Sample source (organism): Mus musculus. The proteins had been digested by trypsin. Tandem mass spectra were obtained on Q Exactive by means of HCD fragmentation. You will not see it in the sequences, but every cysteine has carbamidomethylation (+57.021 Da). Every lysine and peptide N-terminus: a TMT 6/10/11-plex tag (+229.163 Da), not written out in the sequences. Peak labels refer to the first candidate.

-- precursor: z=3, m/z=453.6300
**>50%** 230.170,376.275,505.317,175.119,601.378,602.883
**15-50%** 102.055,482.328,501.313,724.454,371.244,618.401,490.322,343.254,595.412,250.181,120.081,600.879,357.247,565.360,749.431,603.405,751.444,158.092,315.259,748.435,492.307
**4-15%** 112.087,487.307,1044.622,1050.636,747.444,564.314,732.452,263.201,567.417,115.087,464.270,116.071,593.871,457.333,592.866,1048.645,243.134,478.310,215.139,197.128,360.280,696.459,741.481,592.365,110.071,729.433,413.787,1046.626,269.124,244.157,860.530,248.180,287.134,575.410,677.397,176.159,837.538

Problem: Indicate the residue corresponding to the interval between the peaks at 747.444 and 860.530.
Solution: The residue mass of leucine or isoleucine (L/I) is 113.084, which matches the gap of 113.086.

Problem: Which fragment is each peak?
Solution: y1 +K 376.275 | y2 +E 505.317 | y3 +L 618.401 | y4 +E 747.444 | y5 +L 860.530 | b1 +L 343.254 | b2(2+) +R 250.181 | b4 +LE 741.481 | b4(2+) 371.244 | b6(2+) +LE 492.307 | y2-H2O 487.307 | y2-H2O(2+) 244.157 | y3-NH3 601.378 | y4-H2O 729.433 | b2-NH3 482.328 | b3-NH3 595.412 | b4-NH3 724.454 | b5-NH3 837.538 | a1 315.259 | internal LE-CO 215.139 | internal LE 243.134 | imm. E 102.055 | imm. R-NH3 112.087 | whole tag 230.170

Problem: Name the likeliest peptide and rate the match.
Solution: LRLELEK
Match probability: 85%
Not ruled out: LRLEIEK (5%); LRIEIEK (5%)

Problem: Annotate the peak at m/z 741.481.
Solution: m/z 741.481 is identified as b4, representing the first 4 residues (LRLE), charge 1+.

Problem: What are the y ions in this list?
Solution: y1, y2, y3, y4 and y5.